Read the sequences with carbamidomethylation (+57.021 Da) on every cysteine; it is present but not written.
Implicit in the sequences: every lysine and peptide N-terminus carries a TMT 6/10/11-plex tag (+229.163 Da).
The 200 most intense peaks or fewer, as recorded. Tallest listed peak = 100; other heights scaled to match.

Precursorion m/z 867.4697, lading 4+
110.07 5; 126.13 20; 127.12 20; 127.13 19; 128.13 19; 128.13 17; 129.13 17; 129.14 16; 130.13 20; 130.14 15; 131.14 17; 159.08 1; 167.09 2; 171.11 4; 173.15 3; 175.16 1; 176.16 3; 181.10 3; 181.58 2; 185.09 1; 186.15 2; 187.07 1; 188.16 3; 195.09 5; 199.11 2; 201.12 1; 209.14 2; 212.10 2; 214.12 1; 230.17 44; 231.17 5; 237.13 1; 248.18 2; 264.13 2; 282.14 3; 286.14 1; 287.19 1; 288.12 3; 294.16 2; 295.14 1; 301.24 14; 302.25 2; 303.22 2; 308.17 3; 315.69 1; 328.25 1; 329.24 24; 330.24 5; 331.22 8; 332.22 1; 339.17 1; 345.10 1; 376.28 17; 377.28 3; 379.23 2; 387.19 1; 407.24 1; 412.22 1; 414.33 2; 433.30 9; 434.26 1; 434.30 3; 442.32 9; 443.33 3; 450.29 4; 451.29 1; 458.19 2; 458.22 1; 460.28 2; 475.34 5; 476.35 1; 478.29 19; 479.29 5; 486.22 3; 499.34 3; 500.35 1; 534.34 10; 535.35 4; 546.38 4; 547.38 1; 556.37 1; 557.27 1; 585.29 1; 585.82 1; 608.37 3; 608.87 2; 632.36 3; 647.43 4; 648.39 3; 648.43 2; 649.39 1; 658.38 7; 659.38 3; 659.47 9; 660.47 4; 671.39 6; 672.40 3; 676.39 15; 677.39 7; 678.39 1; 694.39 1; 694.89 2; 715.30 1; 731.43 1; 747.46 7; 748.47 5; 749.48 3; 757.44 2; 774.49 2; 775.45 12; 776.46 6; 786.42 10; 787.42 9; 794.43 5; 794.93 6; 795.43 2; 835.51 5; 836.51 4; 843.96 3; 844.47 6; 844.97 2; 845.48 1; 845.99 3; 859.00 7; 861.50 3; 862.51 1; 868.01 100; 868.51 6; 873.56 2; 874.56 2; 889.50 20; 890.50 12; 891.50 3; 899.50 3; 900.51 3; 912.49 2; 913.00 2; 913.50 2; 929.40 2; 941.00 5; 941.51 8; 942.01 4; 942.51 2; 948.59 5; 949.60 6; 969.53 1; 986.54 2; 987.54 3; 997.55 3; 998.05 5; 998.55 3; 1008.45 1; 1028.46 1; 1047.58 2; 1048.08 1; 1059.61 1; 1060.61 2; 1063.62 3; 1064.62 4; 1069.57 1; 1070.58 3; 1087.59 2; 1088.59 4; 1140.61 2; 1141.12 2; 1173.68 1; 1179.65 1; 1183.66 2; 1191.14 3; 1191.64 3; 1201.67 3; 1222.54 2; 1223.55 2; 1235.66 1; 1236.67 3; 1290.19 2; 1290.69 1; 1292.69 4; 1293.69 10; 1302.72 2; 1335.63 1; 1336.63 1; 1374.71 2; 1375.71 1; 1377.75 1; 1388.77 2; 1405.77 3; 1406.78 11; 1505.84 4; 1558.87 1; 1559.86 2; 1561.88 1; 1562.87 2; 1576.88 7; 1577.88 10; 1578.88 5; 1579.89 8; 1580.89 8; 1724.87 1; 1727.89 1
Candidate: TFPTVNPTTGEVIGHVAEGDRADVDLAVK - confident
Mods: only the fixed ones
Molecular formula: C147[13C]8H250N38[15N]2O49
Monoisotopic mass: 3465.8509 Da
Mass error: -0.4 ppm
Share of listed intensity explained: 52%
Bonds covered: 20 of 28
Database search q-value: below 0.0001
Protein's organism: Mus musculus
Order not fixed by the main ion series: P3-T4, P7-T8, T9-E11, A17-E18, G19-D20, R21-D23
Marked peaks:
376.28: y1
475.34: y2
546.38: y3
659.47: y4
774.49: y5
873.56: y6
608.37: y9(2+)
694.39: y11(2+)
794.43: y13(2+)
843.96: y14(2+)
912.49: y15(2+)
941.00: y16(2+)
997.55: y17(2+)
331.22: b1
478.29: b2
676.39: b4
775.45: b5
889.50: b6
1087.59: b8
1374.71: b11
460.28: b2-H2O
658.38: b4-H2O
757.44: b5-H2O
969.53: b7-NH3
1070.58: b8-NH3
303.22: a1
450.29: a2
648.39: a4
747.46: a5
861.50: a6
1059.61: a8
286.14: internal-GEV
288.12: internal-TGE
294.16: internal-GHV
308.17: internal-IGH
387.19: internal-TGEV
407.24: internal-VIGH
412.22: internal-PTVN
486.22: internal-PTTGE
585.29: internal-PTTGEV
110.07: immonium H
230.17: cleaved tag
126.13: reporter ion
127.12: reporter ion
127.13: reporter ion
128.13: reporter ion
128.13: reporter ion
129.13: reporter ion
129.14: reporter ion
130.13: reporter ion
130.14: reporter ion
131.14: reporter ion
231.17: cleaved tag M+1
332.22: b1 M+1
377.28: y1 M+1
451.29: a2 M+1
476.35: y2 M+1
479.29: b2 M+1
547.38: y3 M+1
608.87: y9(2+) M+1
649.39: a4 M+1
659.38: b4-H2O M+1
660.47: y4 M+1
677.39: b4 M+1
678.39: b4 M+2
694.89: y11(2+) M+1
776.46: b5 M+1
794.93: y13(2+) M+1
795.43: y13(2+) M+2
844.47: y14(2+) M+1
844.97: y14(2+) M+2
845.48: y14(2+) M+3
862.51: a6 M+1
874.56: y6 M+1
890.50: b6 M+1
891.50: b6 M+2
913.00: y15(2+) M+1
913.50: y15(2+) M+2
941.51: y16(2+) M+1
942.01: y16(2+) M+2
942.51: y16(2+) M+3
998.05: y17(2+) M+1
998.55: y17(2+) M+2
1060.61: a8 M+1
1375.71: b11 M+1

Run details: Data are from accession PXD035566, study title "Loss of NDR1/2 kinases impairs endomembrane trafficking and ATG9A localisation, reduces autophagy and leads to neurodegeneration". The sample derives from Mus musculus. Experimental condition: strain: C57BL/6J background; material: hippocampus; time: postnatal day 20; extract: total proteome (phospho-enrichment flow-through), high-pH reversed-phase fraction; tmt mix: 5 control and 5 Ndr1/2 double knockout hippocampi; fraction: high-pH fraction 4. The proteins had been digested by trypsin. Acquired on Orbitrap Eclipse with HCD.